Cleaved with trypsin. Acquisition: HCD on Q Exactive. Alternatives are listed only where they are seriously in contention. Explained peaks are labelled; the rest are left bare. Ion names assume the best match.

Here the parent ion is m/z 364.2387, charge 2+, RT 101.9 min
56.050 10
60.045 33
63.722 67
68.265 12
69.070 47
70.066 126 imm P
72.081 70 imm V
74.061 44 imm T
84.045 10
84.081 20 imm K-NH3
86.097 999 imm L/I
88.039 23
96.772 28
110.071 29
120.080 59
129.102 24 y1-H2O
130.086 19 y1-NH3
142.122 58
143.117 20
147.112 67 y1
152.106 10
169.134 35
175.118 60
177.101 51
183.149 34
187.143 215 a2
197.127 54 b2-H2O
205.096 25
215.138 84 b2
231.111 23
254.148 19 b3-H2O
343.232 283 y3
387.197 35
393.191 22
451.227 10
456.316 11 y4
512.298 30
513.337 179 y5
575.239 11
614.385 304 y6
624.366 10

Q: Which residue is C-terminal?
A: Lysine, written K.

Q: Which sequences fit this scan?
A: ITGLPVK (prob. 99%)